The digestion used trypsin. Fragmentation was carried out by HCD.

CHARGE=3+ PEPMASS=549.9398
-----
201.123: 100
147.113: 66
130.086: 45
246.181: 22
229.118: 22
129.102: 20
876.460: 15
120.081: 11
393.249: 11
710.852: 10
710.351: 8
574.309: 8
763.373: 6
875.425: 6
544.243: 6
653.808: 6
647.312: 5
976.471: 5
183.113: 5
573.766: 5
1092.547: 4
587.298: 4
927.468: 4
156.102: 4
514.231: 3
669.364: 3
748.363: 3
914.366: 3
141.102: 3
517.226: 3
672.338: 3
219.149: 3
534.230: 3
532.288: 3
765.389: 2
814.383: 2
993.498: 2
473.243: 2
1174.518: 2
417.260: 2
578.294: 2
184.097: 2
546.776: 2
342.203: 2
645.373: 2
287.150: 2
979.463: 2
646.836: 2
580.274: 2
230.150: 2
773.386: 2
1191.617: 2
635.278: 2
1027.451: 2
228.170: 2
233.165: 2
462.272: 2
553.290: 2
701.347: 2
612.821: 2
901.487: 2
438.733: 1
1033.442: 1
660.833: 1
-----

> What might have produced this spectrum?
DLLFRDDTKC(triox)FVK
Probability: 0.90

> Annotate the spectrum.
147.113 -> y(1), 246.181 -> y(2), 393.249 -> y(3), 544.243 -> y(4), 672.338 -> y(5), 773.386 -> y(6), 580.274 -> y(9)^2, 653.808 -> y(10)^2, 710.351 -> y(11)^2, 229.118 -> b(2), 342.203 -> b(3), 645.373 -> b(5), 875.425 -> b(7), 976.471 -> b(8), 129.102 -> y(1)-18, 130.086 -> y(1)-17, 228.170 -> y(2)-18, 701.347 -> y(11)-18^2, 201.123 -> a(2), 230.150 -> TK internal, 417.260 -> LFR internal, 532.288 -> LFRD internal, 534.230 -> FRDD internal, 120.081 -> imm(F), 710.852 -> y(11)^2 M+1

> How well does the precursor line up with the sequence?
+0.1 ppm, based on a calculated m/z of 549.9397.

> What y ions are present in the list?
y1, y2, y3, y4, y5, y6, y9, y10 and y11.

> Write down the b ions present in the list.
b2, b3, b5, b7 and b8.